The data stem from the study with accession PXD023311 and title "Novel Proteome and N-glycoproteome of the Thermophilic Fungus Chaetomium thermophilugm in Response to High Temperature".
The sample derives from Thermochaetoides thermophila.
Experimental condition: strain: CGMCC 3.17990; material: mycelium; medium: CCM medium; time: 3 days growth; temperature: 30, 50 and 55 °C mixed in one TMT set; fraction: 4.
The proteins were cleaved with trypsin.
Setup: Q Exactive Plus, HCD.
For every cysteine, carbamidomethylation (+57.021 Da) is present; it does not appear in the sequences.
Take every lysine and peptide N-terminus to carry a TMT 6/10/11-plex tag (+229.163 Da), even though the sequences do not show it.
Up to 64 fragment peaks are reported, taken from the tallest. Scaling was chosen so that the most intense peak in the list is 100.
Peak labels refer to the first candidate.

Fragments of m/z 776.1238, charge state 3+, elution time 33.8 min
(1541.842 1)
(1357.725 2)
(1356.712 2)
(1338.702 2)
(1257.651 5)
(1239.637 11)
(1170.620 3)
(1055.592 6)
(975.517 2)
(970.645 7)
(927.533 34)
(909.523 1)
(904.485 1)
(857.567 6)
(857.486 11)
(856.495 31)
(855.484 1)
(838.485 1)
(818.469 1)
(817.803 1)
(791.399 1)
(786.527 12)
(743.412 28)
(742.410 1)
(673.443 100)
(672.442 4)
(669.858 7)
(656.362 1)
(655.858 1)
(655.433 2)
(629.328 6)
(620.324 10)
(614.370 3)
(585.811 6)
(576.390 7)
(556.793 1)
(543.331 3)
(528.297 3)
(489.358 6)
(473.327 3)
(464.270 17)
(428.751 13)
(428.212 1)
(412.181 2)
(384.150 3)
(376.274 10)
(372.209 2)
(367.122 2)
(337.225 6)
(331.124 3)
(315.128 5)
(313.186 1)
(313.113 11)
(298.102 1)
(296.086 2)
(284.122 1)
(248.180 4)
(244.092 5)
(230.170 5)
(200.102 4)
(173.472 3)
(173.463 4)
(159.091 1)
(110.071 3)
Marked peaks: y1 (376.274), y2 (489.358), y3 (576.390), y4 (673.443), y4^2 (337.225), y5 (786.527), y6 (857.567), y7 (970.645), b3 (543.331), b4 (614.370), b5 (743.412), b6 (856.495), b7 (927.533), b8 (1055.592), b9 (1170.620), b10 (1257.651), b11 (1356.712), y4-H2O (655.433), b6-H2O (838.485), b7-H2O (909.523), b10-H2O (1239.637), b11-H2O (1338.702), int(AQ) (200.102), int(QD) (244.092), int(QDS-H2O) (313.113), int(LAQ) (313.186), int(AQD) (315.128), int(QDS) (331.124), int(LAQD) (428.212), cleaved tag (230.170), b11 iso1 (1357.725)
Best match: ALEAELAQDSVLAIPSLK [99%]
PTMs: only the fixed ones | Molecular formula: C99[13C]8H182N22[15N]2O32 | Precursor mass error: -2.8 ppm | Share of listed intensity explained: 72% | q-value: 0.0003 | From protein: Anthranilate synthase component I-like protein (CTHT_0045450, G0S9D5) | Protein positions: 311-328 | Order taken from the database: A1-E3